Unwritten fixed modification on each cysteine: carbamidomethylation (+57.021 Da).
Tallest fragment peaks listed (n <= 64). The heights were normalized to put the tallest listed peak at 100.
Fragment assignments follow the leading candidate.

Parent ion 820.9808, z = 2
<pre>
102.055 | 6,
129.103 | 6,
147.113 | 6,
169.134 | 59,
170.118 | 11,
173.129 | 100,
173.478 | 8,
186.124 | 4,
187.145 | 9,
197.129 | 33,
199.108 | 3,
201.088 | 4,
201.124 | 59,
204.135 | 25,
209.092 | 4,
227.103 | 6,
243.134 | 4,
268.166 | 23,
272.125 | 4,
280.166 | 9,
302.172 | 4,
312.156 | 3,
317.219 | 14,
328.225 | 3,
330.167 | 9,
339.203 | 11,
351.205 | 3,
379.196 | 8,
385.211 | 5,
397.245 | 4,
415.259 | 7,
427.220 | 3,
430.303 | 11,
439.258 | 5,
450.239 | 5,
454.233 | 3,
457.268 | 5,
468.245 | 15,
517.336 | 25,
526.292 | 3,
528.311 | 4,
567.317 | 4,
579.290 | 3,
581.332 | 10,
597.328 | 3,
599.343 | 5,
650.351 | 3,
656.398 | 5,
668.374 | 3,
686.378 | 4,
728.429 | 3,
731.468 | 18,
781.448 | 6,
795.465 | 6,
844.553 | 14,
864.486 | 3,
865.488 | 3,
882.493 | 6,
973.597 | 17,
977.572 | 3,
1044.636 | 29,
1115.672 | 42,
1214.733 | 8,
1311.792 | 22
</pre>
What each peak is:
- 102.055: imm E
- 129.103: y1-H2O
- 147.113: y1
- 169.134: internal-PV-CO
- 173.129: a2
- 186.124: y2-H2O
- 197.129: internal-PV
- 199.108: internal-EP-CO
- 201.088: internal-AE
- 201.124: b2
- 204.135: y2
- 209.092: internal-EP-H2O
- 227.103: internal-EP
- 243.134: internal-LE
- 268.166: internal-PVA
- 272.125: internal-AAE
- 302.172: a3
- 312.156: b3-H2O
- 317.219: y3
- 328.225: internal-LK[hydroxyisobutyryl]
- 330.167: b3
- 339.203: internal-PVAA
- 385.211: internal-AAEL
- 397.245: internal-LK[hydroxyisobutyryl]S-H2O
- 415.259: internal-LK[hydroxyisobutyryl]S
- 427.220: b4
- 430.303: y4
- 439.258: internal-LEPV
- 457.268: internal-ELK[hydroxyisobutyryl]
- 468.245: internal-PVAAE
- 517.336: y5
- 526.292: b5
- 581.332: internal-PVAAEL
- 597.328: b6
- 650.351: b7-H2O
- 656.398: y12++
- 731.468: y6
- 844.553: y7
- 973.597: y8
- 1044.636: y9
- 1115.672: y10
- 1214.733: y11
- 1311.792: y12
Interpretation: SLEPVAAELK[hydroxyisobutyryl]SLLGK
ID confidence: fairly confident
Mods: hydroxyisobutyrylation on K10 | Chemical formula: C74H129N17O24 | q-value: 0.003 | Measured neutral mass: 1639.947 Da

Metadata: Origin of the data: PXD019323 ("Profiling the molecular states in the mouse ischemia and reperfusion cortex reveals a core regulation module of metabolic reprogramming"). The sample derives from Mus musculus. Peptides were produced with trypsin as the protease. Instrument used: Q Exactive Plus. Fragmentation used: HCD.